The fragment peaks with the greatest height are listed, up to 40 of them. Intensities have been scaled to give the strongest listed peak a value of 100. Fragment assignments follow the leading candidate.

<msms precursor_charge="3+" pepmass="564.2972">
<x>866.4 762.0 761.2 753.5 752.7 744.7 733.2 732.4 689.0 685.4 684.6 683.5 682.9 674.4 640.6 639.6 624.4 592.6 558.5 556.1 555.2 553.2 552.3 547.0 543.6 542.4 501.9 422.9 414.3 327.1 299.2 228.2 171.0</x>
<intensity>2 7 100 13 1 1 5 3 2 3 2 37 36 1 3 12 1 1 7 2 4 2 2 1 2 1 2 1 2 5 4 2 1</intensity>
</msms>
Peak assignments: y9(2+) = 553.2, y11(2+) = 639.6, y12(2+) = 682.9, y13(2+) = 732.4, y14(2+) = 761.2, b4 = 327.1, b8 = 733.2, a4 = 299.2, parent-18(3+) = 558.5
Interpretation: GLGVSGDFVEANELKR
Reliability: fairly high
Chemical formula: C73H119N21O25
Calculated mass: 1689.8686 Da
Error: +0.7 ppm
Share of listed intensity explained: 65%
Bonds covered: 6 of 15
Neutral mass: 1689.870 Da

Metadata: Species in the dataset: Bathymodiolus thermophilus and Bathymodiolus azoricus. Experimental condition: material: gill tissue. Digestion of the proteins employed trypsin. Fragment tolerance: 0.5 m/z.